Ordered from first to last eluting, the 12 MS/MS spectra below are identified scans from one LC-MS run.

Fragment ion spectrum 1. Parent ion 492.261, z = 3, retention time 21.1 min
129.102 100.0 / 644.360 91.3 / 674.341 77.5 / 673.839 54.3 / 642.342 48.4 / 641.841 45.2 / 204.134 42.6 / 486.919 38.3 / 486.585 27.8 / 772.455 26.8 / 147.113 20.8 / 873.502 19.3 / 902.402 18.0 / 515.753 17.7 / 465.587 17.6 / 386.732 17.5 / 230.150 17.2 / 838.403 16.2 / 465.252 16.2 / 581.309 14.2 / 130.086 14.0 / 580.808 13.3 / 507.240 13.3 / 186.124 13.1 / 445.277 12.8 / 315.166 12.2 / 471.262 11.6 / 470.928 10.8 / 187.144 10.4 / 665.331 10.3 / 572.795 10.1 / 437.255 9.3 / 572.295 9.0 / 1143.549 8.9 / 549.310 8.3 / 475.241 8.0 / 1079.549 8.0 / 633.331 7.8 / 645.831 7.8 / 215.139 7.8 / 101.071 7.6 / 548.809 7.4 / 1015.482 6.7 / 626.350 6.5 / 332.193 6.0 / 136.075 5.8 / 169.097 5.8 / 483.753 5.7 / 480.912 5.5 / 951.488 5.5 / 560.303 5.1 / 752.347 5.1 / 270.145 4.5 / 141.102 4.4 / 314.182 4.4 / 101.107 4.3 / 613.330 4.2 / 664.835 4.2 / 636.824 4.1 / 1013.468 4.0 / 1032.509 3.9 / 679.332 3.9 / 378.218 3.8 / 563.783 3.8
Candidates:
1) KGETRPM(ox)VDLQGK - high
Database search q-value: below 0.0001
What each peak is:
129.102	y1-18
674.341	y12^2 13C
673.839	y12^2
642.342	y6-17
641.841	y12-64^2
204.134	y2
486.919	precursor-17^3 13C
486.585	precursor-17^3
147.113	y1
515.753	b9^2
581.309	y10^2 13C
130.086	y1-17
580.808	y10^2
507.240	b9-17^2
186.124	b2
445.277	y4
315.166	b3
471.262	precursor-64^3 13C
470.928	precursor-64^3
665.331	y12-17^2
572.795	b10^2 13C
572.295	b10^2
549.310	y10-64^2 13C
101.071	immonium Q
548.809	y10-64^2
332.193	y3
169.097	b2-17
560.303	y5
314.182	y3-18
101.107	a1
664.835	b12^2
1013.468	b9-17
563.783	b10-17^2

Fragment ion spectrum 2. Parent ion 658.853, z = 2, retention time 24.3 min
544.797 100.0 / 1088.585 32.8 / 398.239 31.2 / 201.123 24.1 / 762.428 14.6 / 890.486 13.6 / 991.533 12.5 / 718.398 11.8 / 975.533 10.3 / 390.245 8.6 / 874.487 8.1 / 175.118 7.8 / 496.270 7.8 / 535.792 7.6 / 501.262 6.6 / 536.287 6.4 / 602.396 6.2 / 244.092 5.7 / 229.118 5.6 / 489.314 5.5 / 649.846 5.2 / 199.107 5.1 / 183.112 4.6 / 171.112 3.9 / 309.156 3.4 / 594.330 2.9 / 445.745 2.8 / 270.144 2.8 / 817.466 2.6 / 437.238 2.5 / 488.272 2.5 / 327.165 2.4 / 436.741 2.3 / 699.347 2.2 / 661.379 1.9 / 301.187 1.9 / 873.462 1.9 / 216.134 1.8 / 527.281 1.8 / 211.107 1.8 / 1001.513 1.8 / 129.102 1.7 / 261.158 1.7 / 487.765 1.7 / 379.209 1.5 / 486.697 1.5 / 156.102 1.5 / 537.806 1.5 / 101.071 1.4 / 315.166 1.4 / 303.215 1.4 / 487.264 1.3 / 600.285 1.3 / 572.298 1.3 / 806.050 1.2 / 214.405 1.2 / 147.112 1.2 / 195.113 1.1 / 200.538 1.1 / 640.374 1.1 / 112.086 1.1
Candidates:
1) EVPTQC(cam)LVSKR - high
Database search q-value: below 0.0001
What each peak is:
544.797	y9^2
1088.585	y9
201.123	a2
762.428	y6
890.486	y7
991.533	y8
390.245	y3
175.118	y1
496.270	y8^2
535.792	y9-18^2
536.287	y9-17^2
602.396	y5
229.118	b2
489.314	y4
649.846	precursor-18^2
199.107	int. PT
171.112	int. PT-28
309.156	int. PTQ-18
594.330	y10^2
445.745	y7^2
437.238	y7-17^2
327.165	int. PTQ
436.741	y7-18^2
699.347	int. PTQC(cam)LV
873.462	y7-17
216.134	int. SK
211.107	b2-18
101.071	immonium Q
303.215	y2
487.264	y8-18^2
112.086	immonium R-17
Likely also present: GGEVTGVGGGKPFR, 2+, precursor 659.35. Ions: b3 244.092, y6 661.379, y7 718.398, y8 817.466, y9 874.487, y10 975.533

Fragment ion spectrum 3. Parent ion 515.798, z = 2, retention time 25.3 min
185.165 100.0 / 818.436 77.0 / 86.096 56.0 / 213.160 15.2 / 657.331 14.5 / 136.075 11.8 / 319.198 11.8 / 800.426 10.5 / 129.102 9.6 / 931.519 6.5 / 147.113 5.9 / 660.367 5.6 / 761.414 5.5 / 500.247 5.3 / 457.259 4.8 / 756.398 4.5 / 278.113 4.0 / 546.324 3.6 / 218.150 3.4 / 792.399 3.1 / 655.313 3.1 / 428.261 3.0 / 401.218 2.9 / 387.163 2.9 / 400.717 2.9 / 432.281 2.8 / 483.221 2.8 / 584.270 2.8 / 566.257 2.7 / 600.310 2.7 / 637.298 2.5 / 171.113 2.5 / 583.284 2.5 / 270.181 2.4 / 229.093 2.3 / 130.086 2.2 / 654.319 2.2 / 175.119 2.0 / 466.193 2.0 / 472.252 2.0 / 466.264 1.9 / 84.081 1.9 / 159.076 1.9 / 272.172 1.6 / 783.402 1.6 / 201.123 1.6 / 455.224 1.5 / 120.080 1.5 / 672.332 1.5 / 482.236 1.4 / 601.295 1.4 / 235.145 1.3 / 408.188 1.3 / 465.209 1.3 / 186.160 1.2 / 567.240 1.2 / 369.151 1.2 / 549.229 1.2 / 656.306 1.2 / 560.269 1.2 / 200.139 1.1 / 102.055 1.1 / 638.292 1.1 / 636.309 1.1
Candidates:
1) VIGTNNLTAK - high
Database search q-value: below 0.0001
What each peak is:
185.165	a2
818.436	y8
86.096	immonium L/I
213.160	b2
319.198	y3
800.426	y8-18
129.102	y1-18
931.519	y9
147.113	y1
660.367	y6
761.414	y7
457.259	y9-18^2
546.324	y5
218.150	y2
401.218	y8-18^2 13C
387.163	int. GTNN
400.717	y8-18^2
432.281	y4
171.113	int. IG
270.181	b3
229.093	int. NN
130.086	y1-17
466.264	y9^2
84.081	immonium K-17
159.076	int. GT
201.123	y2-17
200.139	y2-18

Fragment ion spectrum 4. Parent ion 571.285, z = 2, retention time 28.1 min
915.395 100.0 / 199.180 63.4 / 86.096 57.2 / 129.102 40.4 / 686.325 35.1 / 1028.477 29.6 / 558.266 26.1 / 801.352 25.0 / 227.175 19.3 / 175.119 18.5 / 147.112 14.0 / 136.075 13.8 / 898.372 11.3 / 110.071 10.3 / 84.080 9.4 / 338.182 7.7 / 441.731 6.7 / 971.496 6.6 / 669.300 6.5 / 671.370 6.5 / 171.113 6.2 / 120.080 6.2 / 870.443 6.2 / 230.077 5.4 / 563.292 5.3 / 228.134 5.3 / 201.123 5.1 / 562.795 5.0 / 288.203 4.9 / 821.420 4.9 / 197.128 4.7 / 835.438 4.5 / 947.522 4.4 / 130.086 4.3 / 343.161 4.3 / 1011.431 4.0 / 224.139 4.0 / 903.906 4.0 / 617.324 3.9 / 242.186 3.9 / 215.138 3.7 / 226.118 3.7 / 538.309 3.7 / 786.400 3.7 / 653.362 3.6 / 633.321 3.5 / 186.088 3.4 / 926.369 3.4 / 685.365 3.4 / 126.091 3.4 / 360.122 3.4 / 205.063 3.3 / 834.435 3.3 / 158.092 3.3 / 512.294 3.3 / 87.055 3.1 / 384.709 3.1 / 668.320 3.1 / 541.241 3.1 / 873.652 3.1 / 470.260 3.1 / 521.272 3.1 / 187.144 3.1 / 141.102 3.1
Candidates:
1) ILNDQGYYR - high
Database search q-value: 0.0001
What each peak is:
915.395	y7
199.180	a2
86.096	immonium L/I
686.325	y5
1028.477	y8
558.266	y4
801.352	y6
227.175	b2
175.119	y1
136.075	immonium Y
898.372	y7-17
338.182	y2
669.300	y5-17
230.077	int. ND
228.134	int. LN
343.161	int. LND
186.088	int. QG
158.092	y1-17
87.055	immonium N
541.241	y4-17

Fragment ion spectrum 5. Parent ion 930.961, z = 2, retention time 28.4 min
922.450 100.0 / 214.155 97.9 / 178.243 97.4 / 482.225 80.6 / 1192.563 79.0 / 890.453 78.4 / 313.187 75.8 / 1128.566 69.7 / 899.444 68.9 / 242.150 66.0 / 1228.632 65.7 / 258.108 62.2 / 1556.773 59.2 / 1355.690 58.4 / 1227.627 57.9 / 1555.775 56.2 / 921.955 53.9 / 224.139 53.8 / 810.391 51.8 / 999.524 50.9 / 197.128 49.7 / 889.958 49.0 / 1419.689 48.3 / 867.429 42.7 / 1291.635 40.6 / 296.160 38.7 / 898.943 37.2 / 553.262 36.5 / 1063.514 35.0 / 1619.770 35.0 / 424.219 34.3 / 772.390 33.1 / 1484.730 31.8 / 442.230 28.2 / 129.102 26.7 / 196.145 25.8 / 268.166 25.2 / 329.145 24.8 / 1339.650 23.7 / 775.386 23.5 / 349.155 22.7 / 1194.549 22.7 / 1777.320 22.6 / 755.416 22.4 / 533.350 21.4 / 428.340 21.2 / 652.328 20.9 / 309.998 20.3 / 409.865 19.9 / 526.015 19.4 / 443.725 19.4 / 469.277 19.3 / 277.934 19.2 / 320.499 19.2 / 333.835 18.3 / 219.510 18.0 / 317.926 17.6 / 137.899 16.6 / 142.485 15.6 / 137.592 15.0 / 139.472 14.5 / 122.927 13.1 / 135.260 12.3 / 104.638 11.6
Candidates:
1) QLAEGAVENLQEEM(ox)RK - fairly high
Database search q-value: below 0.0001
What each peak is:
922.450	precursor-17^2
214.155	a2
482.225	b5-17
1192.563	y9
313.187	b3
1128.566	y9-64
242.150	b2
1228.632	y10-64 13C
258.108	int. AEG
1556.773	y14-64 13C
1355.690	y12-64
1227.627	y10-64
1555.775	y14-64
921.955	precursor-18^2
224.139	b2-18
810.391	y14^2
999.524	y8-64
1419.689	y12
1291.635	y10
296.160	b3-17
553.262	b6-17
1063.514	y8
1619.770	y14
424.219	b4-18
772.390	y6-64
1484.730	y13-64
442.230	b4
129.102	y1-18
329.145	int. AEGA
652.328	b7-17

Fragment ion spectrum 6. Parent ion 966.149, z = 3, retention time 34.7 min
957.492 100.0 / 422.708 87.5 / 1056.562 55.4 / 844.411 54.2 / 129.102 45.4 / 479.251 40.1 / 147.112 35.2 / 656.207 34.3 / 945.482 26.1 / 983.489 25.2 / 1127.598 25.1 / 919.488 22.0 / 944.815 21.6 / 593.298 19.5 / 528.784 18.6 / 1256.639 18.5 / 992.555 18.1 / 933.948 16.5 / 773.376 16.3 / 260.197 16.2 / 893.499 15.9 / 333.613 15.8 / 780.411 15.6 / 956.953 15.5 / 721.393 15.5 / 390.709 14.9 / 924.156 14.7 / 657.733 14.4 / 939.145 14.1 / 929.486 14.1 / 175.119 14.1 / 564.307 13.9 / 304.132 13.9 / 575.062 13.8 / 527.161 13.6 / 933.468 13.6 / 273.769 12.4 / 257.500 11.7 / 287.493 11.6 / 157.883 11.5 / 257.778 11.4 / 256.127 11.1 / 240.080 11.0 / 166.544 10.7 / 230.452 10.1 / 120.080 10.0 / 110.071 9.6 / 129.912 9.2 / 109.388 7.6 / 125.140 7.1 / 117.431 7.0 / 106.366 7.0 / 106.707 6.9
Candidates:
1) RVGM(ox)AQNALVAETSQNNIFDKGM(ox)ELK - fairly high
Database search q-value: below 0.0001
What each peak is:
957.492	b9
422.708	b8^2
1056.562	b10
844.411	b8
129.102	y1-18
479.251	b9^2
147.112	y1
983.489	y8
1127.598	b11
919.488	y8-64
944.815	precursor-64^3
593.298	y5
528.784	b10^2
1256.639	b12
773.376	b7
260.197	y2
893.499	b9-64
780.411	b8-64
721.393	y6
564.307	b11^2
304.132	int. VGM(ox)
120.080	b2-17^2

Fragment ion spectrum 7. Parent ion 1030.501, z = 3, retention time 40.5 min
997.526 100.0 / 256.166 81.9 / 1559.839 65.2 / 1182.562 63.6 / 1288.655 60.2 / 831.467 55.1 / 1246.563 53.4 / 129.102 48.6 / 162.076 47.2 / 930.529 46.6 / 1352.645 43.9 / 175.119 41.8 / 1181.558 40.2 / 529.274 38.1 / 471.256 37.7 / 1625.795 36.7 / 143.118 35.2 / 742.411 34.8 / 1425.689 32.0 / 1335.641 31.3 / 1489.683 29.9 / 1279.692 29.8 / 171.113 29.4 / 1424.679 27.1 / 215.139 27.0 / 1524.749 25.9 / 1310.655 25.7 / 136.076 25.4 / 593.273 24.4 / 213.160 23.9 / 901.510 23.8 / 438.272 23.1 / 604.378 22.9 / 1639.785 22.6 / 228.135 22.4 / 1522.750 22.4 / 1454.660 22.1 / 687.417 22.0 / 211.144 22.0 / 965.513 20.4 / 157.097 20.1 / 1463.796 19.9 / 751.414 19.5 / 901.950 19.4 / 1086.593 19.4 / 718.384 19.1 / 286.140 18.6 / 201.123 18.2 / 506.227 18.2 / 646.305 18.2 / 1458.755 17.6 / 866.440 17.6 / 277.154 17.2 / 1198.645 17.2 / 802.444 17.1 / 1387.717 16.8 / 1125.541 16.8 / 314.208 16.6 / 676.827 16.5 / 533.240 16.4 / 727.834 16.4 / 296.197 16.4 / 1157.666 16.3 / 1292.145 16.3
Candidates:
1) GIGQSFTEGREEYIAVSDNAVDM(ox)LSTKR - fairly high
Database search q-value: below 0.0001
What each peak is:
1288.655	y12-64
1352.645	y12
175.119	y1
143.118	a2
171.113	b2
136.076	immonium Y
901.510	y8-64
604.378	y5
228.135	b3
1522.750	y14
1454.660	b13
687.417	y6-64
965.513	y8
751.414	y6
1086.593	y10-64
286.140	int. AVD
646.305	b12^2
1458.755	y14-64
866.440	y7
802.444	y7-64
1387.717	y13-64
676.827	y12^2
727.834	b13^2

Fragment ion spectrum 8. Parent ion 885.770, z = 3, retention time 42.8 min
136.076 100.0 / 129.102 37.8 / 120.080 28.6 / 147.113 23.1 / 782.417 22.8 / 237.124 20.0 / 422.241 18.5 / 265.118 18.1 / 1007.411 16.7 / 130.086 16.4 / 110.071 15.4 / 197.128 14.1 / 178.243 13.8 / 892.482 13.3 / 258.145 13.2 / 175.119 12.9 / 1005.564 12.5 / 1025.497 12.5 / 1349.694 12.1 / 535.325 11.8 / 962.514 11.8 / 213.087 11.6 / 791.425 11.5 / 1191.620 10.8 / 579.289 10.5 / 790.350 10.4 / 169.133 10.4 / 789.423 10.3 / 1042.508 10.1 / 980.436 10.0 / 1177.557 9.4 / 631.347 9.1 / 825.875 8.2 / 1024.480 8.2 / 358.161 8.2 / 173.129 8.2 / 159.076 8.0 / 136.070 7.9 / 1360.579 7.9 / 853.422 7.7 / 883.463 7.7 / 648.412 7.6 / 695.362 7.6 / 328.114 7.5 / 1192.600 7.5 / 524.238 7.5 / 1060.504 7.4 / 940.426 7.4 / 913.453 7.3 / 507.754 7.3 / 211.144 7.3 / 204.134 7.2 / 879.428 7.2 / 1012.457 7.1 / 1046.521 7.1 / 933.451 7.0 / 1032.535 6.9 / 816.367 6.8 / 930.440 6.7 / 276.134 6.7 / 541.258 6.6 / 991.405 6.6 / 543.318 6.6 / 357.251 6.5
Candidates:
1) TYRDKNYTYTGTDAIDEIIFQK - high
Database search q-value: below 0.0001
What each peak is:
136.076	immonium Y
129.102	y1-18
120.080	immonium F
147.113	y1
237.124	a2
422.241	y3
265.118	b2
130.086	y1-17
892.482	y7
258.145	y2-17
1005.564	y8
1349.694	y12
535.325	y4
1191.620	y10
790.350	b13^2
1042.508	b8
825.875	b14^2
1024.480	b8-18
358.161	int. IDE
159.076	int. TG
648.412	y5
276.134	int. FQ

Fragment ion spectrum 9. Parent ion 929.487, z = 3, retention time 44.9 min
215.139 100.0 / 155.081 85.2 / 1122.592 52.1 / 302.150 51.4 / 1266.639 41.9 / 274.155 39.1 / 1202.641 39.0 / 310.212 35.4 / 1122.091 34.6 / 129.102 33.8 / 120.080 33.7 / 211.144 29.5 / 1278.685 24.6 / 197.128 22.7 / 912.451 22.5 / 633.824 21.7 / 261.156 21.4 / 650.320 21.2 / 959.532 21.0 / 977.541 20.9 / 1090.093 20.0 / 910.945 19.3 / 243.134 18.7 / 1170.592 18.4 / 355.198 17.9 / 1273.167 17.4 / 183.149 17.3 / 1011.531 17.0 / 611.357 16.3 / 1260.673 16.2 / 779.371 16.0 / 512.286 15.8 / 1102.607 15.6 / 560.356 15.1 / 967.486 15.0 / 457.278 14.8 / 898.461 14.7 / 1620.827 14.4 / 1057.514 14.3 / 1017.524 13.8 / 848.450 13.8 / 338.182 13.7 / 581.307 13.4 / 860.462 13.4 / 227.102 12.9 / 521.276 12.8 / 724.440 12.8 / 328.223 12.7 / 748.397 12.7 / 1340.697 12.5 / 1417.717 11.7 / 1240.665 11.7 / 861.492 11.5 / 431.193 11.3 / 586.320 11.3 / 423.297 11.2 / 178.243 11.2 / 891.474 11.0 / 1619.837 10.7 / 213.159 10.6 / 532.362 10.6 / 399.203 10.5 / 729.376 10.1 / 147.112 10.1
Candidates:
1) ELPGFPIVLHGSSSVPEKYVEM(ox)INK - fairly high
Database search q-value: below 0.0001
What each peak is:
215.139	a2
1122.592	y20^2 13C
302.150	int. PGF
1266.639	y10
1202.641	y10-64
310.212	int. PIV
1122.091	y20^2
129.102	y1-18
120.080	immonium F
912.451	y7
633.824	y10^2
261.156	y2
650.320	y5
1090.093	y20-64^2
910.945	y16^2
243.134	b2
355.198	int. PEK
611.357	int. PGFPIV
512.286	int. PGFPI
560.356	int. PIVLH
967.486	y17^2
457.278	y4-64
1620.827	y15-64 13C
848.450	y7-64
521.276	y4
586.320	y5-64
423.297	int. PIVL
1619.837	y15-64
399.203	int. PGFP
147.112	y1

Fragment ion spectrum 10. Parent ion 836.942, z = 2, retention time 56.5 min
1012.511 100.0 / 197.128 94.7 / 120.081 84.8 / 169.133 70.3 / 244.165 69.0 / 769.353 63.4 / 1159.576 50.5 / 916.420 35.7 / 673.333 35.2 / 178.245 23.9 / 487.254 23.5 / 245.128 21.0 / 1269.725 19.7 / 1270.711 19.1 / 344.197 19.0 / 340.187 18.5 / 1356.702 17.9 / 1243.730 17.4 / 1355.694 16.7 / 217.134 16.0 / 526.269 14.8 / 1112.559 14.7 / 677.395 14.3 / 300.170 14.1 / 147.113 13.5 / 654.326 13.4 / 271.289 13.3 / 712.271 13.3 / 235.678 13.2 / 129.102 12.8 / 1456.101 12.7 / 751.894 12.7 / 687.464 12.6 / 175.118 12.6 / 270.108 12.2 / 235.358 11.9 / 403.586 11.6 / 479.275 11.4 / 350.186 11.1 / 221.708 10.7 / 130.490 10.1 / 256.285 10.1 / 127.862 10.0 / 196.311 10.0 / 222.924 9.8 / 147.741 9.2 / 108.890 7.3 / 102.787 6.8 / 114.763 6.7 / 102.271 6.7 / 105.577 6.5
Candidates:
1) LGFPVFPLEWQDPK - high
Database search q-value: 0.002
What each peak is:
1012.511	y8
120.081	immonium F
244.165	y2
769.353	int. PLEWQD
1159.576	y9
673.333	y5
487.254	y4
344.197	int. FPV
340.187	int. PLE
1356.702	y11 13C
1355.694	y11
526.269	int. PLEW
300.170	b3-18
147.113	y1
654.326	int. PLEWQ
129.102	y1-18
751.894	y12^2

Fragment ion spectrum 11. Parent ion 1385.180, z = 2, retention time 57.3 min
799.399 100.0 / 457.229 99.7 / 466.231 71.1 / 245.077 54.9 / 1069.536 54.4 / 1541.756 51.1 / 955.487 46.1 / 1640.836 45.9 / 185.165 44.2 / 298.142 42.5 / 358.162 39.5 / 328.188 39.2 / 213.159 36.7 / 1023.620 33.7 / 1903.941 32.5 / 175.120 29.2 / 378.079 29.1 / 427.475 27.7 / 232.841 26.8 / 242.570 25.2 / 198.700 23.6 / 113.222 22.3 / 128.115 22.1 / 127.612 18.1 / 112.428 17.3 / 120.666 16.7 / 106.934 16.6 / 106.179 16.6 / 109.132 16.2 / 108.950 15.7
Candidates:
1) VIDEIDPEAFVSQSAVNGVYGIGFDK - fairly high
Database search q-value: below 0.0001
What each peak is:
799.399	y7
457.229	b4
466.231	y4
245.077	int. DE
1069.536	y10
1541.756	y15
955.487	y9
1640.836	y16
185.165	a2
298.142	int. PEA
358.162	int. IDE
328.188	b3
213.159	b2

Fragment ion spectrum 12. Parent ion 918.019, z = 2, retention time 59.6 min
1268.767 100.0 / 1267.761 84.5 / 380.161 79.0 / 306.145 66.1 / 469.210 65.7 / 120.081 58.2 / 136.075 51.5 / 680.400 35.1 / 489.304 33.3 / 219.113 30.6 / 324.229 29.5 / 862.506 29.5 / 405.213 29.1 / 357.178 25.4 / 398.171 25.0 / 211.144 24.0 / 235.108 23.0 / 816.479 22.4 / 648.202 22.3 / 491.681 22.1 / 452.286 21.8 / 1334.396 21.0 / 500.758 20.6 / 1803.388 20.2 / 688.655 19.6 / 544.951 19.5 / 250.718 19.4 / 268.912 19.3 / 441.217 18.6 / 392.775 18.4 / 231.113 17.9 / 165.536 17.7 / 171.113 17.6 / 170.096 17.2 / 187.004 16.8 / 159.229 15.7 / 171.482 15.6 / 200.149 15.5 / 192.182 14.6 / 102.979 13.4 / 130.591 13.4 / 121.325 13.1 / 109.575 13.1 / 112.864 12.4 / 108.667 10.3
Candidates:
1) YSFAVPLLQDLVTIQK - fairly high
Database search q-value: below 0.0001
What each peak is:
1268.767	y11 13C
1267.761	y11
380.161	b3-18
306.145	int. SFA
469.210	b4
120.081	immonium F
136.075	immonium Y
680.400	int. PLLQDL
489.304	y4
324.229	int. PLL
405.213	int. SFAV
357.178	int. LQD
398.171	b3
816.479	y7
452.286	int. PLLQ

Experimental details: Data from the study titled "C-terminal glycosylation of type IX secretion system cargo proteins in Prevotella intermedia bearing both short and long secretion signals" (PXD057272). The biological material was derived from Prevotella intermedia ATCC 25611 = DSM 20706. The sample: strain: ATCC 25611; medium: brain-heart infusion and tryptic soy broth with hemin, vitamin K and cysteine; time: 24 h growth. Peptides were produced with trypsin as the protease. Instrument = Orbitrap Fusion Lumos.